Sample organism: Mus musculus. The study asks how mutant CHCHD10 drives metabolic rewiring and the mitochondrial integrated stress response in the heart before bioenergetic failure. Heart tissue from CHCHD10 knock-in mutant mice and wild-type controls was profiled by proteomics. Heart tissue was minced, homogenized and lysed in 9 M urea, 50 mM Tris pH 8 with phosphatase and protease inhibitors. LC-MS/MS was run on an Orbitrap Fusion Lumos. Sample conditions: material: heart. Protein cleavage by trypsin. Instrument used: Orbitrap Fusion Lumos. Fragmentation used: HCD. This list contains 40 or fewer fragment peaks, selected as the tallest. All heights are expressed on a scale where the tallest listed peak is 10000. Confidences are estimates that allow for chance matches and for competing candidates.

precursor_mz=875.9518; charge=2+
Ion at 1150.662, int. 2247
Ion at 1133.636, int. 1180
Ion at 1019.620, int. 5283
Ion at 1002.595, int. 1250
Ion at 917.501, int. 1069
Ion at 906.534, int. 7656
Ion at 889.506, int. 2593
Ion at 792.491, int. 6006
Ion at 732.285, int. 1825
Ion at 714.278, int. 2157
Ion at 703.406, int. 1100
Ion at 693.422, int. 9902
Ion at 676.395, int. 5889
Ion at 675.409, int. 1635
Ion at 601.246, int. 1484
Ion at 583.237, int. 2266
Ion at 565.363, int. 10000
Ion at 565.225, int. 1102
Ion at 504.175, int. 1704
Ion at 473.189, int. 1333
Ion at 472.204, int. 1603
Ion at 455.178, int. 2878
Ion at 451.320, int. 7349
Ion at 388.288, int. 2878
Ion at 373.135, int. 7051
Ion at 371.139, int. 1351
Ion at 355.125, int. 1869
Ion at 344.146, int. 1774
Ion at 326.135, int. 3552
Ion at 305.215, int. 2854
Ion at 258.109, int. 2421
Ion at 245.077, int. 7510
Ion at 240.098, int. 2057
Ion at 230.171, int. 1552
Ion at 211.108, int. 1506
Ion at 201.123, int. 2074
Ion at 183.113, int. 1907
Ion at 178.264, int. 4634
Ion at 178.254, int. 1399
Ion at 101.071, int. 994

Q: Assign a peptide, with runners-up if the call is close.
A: EVDEQMLNVQNK[TMTpro] (0.99)

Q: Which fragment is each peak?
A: imm Q at 101.071, a2 at 201.123, b2-H2O at 211.108, EQ-H2O internal at 240.098, DE internal at 245.077, EQ internal at 258.109, whole tag at 305.215, b3-H2O at 326.135, b3 at 344.146, DEQ-H2O internal at 355.125, DEQ internal at 373.135, y1 at 451.320, b4-H2O at 455.178, VDEQ internal at 472.204, b4 at 473.189, DEQM internal at 504.175, y2 at 565.363, b5-H2O at 583.237, b5 at 601.246, y3-H2O at 675.409, y3-NH3 at 676.395, y3 at 693.422, b6-H2O at 714.278, b6 at 732.285, y4 at 792.491, y5-NH3 at 889.506, y5 at 906.534, y6-NH3 at 1002.595, y6 at 1019.620, y7-NH3 at 1133.636, y7 at 1150.662

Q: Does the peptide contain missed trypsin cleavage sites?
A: No missed cleavages.

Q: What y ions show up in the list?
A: y1, y2, y3, y4, y5, y6 and y7.

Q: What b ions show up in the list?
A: b3, b4, b5 and b6.

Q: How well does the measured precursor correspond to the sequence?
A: The error is -0.1 ppm, given a calculated m/z of 875.9519.